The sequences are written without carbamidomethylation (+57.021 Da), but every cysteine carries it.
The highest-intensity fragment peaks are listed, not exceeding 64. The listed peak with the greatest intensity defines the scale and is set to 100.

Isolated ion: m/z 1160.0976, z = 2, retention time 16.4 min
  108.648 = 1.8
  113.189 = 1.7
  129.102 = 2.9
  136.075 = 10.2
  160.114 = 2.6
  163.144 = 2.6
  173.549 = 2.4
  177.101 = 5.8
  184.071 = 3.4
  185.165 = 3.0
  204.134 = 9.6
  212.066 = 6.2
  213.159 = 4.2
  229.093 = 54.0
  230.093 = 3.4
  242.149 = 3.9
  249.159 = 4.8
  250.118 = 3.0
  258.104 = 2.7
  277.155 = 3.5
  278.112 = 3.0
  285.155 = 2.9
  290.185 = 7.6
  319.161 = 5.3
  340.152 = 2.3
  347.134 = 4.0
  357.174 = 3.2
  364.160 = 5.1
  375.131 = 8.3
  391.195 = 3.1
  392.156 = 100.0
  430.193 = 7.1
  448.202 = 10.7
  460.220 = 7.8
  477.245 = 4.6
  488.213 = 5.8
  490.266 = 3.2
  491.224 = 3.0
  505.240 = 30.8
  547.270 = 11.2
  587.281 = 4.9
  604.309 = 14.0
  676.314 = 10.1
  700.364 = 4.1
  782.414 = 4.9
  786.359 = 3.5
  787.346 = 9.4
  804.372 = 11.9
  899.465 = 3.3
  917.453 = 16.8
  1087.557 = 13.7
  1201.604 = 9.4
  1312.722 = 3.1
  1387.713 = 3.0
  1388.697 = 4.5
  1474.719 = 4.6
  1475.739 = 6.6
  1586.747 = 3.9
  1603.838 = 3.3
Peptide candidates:
1) NNYIVLQSSVNGLIQEVEDGK - very high
Modifications: none
Calculated mass: 2318.1754 Da
Intensity explained: 83%
Cleavages seen: 14 of 20
Residues whose order the peaks leave open: L6-S8, S9-V10, G12-L13, G20-K21
Assigned peaks:
129.102: y1-H2O
136.075: immonium Y
185.165: int. IV-CO
204.134: y2
212.066: b2-NH3
213.159: int. IV
229.093: b2
242.149: int. LQ
249.159: int. YI-CO
250.118: int. NY-CO
277.155: int. YI
278.112: int. NY
285.155: int. NGL
319.161: y3
357.174: int. QEV
364.160: a3
375.131: b3-NH3
391.195: int. NYI
392.156: b3
430.193: y4-H2O
448.202: y4
477.245: a4
488.213: b4-NH3
490.266: int. NYIV
505.240: b4
547.270: y5
587.281: b5-NH3
604.309: b5
676.314: y6
700.364: b6-NH3
786.359: y7-H2O
787.346: y7-NH3
804.372: y7
917.453: y8
1087.557: y10
1201.604: y11
1387.713: y13

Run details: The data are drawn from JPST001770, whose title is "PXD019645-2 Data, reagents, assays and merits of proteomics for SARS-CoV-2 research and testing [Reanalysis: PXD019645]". Digestion: trypsin. Which instrument? Orbitrap Fusion Lumos.